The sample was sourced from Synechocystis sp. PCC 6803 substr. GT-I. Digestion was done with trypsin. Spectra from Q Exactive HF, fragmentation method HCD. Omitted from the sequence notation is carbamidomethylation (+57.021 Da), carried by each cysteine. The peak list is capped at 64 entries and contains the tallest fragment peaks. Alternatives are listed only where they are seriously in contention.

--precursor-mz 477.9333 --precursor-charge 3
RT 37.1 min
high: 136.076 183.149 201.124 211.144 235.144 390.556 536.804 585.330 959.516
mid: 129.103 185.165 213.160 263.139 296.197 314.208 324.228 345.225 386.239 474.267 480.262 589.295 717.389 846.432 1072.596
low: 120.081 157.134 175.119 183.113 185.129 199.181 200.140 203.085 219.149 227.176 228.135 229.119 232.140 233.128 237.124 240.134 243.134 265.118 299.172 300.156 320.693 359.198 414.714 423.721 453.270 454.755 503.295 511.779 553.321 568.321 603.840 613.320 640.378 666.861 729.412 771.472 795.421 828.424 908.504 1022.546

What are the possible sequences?
VYPLLEKDELGR
Posterior probability: 99%

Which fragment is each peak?
Imm-Y (136.076), y1 (175.119), PL-28 internal (183.149), LL-28 internal (199.181), PL internal (211.144), LL internal (227.176), y2 (232.140), a2 (235.144), LE internal (243.134), b2 (263.139), ELG internal (300.156), PLL internal (324.228), y3 (345.225), y6(2+) (359.198), y10(3+) (390.556), y7-18(2+) (414.714), y7(2+) (423.721), PLLE internal (453.270), y4 (474.267), y8(2+) (480.262), y9(2+) (536.804), y10(2+) (585.330), y5 (589.295), y11(2+) (666.861), y6 (717.389), y7-18 (828.424), y7 (846.432), y8 (959.516), y9 (1072.596)